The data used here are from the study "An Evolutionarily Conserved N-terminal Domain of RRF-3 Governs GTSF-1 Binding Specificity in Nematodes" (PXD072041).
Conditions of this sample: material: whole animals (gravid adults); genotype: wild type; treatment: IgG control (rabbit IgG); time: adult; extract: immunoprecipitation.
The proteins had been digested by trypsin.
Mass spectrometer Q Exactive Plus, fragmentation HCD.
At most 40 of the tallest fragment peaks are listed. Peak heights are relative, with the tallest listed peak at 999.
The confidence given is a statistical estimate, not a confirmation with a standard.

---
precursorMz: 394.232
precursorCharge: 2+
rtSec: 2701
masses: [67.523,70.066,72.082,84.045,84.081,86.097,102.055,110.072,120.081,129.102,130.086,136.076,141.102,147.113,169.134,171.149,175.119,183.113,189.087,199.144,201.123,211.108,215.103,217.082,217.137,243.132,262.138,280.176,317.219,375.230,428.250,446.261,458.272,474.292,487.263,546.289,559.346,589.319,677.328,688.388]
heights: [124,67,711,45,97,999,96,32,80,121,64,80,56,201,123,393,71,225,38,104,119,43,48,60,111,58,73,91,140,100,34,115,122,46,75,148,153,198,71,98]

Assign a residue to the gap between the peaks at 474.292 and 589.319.
They sit 115.027 apart, and that matches aspartate (D) (residue mass 115.027).

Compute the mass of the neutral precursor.
M = (m/z − 1.00728) × 2 = 786.449 Da.

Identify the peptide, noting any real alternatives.
VVDVLDK (99%)

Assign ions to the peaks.
ion	m/z
Imm-L/I	86.097
Imm-V	72.082
a2	171.149
y1	147.113
y5	589.319
y1-18	129.102
b2	199.144
y6	688.388
Imm-K-17	84.081
y2	262.138
y1-17	130.086
internal VD	215.103
y4	474.292

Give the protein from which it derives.
Maoc-1 (WBGene00274495, A0A454Y674, Pristionchus pacificus), residues 103 to 109 (shared; other genes: 1).

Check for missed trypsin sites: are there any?
No missed sites.